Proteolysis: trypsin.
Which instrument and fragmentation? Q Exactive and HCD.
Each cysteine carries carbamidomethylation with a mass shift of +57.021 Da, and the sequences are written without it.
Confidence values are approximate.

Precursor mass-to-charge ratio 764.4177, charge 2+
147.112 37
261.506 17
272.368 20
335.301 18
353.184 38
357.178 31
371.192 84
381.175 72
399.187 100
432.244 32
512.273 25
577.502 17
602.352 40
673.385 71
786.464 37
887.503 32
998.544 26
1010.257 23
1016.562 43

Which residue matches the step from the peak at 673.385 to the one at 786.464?
Taking the difference yields 113.079, in agreement with leucine or isoleucine (L/I), residue mass 113.084.

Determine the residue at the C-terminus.
Lysine, K.

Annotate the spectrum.
147.112 y1+
432.244 y4+
602.352 y6+
673.385 y7+
786.464 y8+
1016.562 y10+
399.187 b4+
512.273 b5+
998.544 y10-H2O+
381.175 b4-H2O+
371.192 a4+
357.178 internal AGLD

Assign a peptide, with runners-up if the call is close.
#1 [Gln->pyro-Glu]-QSSLIETLAGLDAVK, firm

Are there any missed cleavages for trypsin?
It has none.

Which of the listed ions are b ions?
b4 and b5.

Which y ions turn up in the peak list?
y1, y4, y6, y7, y8 and y10.

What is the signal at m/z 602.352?
The ion y6+ gives the peak at m/z 602.352; it corresponds to the last 6 residues (GLDAVK), charge 1+.